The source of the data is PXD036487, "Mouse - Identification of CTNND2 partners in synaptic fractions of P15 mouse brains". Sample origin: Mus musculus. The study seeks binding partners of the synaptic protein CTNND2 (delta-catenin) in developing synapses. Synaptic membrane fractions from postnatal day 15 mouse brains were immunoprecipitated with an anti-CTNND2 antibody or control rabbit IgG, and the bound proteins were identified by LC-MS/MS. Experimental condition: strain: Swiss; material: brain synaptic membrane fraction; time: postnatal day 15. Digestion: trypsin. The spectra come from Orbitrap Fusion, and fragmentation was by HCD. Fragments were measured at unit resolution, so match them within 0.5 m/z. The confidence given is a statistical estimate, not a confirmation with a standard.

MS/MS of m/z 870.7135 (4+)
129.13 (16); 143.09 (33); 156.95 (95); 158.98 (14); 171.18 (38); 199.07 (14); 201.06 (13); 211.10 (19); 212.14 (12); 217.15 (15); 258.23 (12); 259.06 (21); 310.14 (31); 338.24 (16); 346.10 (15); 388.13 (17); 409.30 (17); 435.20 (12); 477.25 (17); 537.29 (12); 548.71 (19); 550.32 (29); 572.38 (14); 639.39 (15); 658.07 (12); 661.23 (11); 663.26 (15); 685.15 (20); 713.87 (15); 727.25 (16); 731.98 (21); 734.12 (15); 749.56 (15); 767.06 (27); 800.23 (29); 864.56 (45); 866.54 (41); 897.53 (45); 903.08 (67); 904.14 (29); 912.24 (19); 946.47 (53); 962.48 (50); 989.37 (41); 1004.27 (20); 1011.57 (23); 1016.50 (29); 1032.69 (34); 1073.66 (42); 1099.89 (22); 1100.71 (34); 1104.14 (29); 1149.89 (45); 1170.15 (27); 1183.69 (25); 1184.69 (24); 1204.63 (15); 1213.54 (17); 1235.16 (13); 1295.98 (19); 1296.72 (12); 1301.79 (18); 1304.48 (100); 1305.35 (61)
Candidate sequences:
1. VASEEEEVPLVVYLKENAALLTANGLHLSQSR: 0.99
PTMs: none; Chemical formula: C153H251N41O51; Precursor error: -1.7 ppm; Bonds covered: 15 of 31; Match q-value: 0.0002; Protein match: Synaptopodin (Synpo, Q8CC35); Location: 256-287; Taxon: Mus musculus; Residues the ladder does not order: V1-A2, P9-V11, Y13-L14, K15-L20, T22-A23, G25-L26, H27-L28, S29-Q30, S31-R32
Peak assignments:
129.13 (16) "n/a"; 143.09 (33) "a2+"; 156.95 (95) "n/a"; 158.98 (14) "n/a"; 171.18 (38) "b2+"; 199.07 (14) "n/a"; 201.06 (13) "n/a"; 211.10 (19) "n/a"; 212.14 (12) "n/a"; 217.15 (15) "n/a"; 258.23 (12) "b3+"; 259.06 (21) "n/a"; 310.14 (31) "n/a"; 338.24 (16) "n/a"; 346.10 (15) "n/a"; 388.13 (17) "n/a"; 409.30 (17) "n/a"; 435.20 (12) "n/a"; 477.25 (17) "y4+"; 537.29 (12) "n/a"; 548.71 (19) "n/a"; 550.32 (29) "n/a"; 572.38 (14) "y5-H2O+"; 639.39 (15) "n/a"; 658.07 (12) "n/a"; 661.23 (11) "n/a"; 663.26 (15) "n/a"; 685.15 (20) "n/a"; 713.87 (15) "n/a"; 727.25 (16) "y6+"; 731.98 (21) "n/a"; 734.12 (15) "y20+++"; 749.56 (15) "n/a"; 767.06 (27) "y21+++"; 800.23 (29) "n/a"; 864.56 (45) "n/a"; 866.54 (41) "parent-H2O++++"; 897.53 (45) "y8+"; 903.08 (67) "y25+++"; 904.14 (29) "n/a"; 912.24 (19) "n/a"; 946.47 (53) "n/a"; 962.48 (50) "y18++"; 989.37 (41) "y27+++"; 1004.27 (20) "n/a"; 1011.57 (23) "y9+"; 1016.50 (29) "n/a"; 1032.69 (34) "n/a"; 1073.66 (42) "b30+++"; 1099.89 (22) "n/a"; 1100.71 (34) "n/a"; 1104.14 (29) "y30+++"; 1149.89 (45) "y21++"; 1170.15 (27) "n/a"; 1183.69 (25) "y11+"; 1184.69 (24) "n/a"; 1204.63 (15) "n/a"; 1213.54 (17) "n/a"; 1235.16 (13) "b23++"; 1295.98 (19) "n/a"; 1296.72 (12) "y12+"; 1301.79 (18) "n/a"; 1304.48 (100) "y24++"; 1305.35 (61) "n/a"